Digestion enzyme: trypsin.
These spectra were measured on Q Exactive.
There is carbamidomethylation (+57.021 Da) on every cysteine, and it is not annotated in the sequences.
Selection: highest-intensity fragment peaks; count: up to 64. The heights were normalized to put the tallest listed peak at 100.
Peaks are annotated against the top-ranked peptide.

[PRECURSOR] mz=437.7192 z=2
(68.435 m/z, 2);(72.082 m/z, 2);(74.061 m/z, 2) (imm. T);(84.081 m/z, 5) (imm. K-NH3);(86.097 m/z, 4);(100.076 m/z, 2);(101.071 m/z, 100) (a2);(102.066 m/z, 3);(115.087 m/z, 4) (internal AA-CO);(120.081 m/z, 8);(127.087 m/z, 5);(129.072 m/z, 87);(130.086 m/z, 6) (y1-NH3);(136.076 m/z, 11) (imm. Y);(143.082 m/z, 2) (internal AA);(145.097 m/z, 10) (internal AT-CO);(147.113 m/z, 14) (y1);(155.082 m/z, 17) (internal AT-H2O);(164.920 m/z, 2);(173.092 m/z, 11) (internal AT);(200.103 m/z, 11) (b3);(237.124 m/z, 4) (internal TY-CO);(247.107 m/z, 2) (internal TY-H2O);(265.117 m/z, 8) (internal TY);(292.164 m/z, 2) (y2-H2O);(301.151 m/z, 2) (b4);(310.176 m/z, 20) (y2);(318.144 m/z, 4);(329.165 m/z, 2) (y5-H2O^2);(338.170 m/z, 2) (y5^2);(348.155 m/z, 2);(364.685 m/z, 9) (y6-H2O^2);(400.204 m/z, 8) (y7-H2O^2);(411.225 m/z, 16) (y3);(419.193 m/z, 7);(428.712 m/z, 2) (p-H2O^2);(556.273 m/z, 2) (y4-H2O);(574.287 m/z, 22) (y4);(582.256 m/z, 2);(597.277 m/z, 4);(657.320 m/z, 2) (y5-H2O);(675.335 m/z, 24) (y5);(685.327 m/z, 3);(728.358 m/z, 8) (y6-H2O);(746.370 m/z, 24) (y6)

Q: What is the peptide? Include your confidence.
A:
#1 GAATYTYK	99%

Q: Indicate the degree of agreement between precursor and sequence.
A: Against the calculated m/z of 437.7189, the error is +0.7 ppm.

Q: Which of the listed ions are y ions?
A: y1, y2, y3, y4, y5 and y6.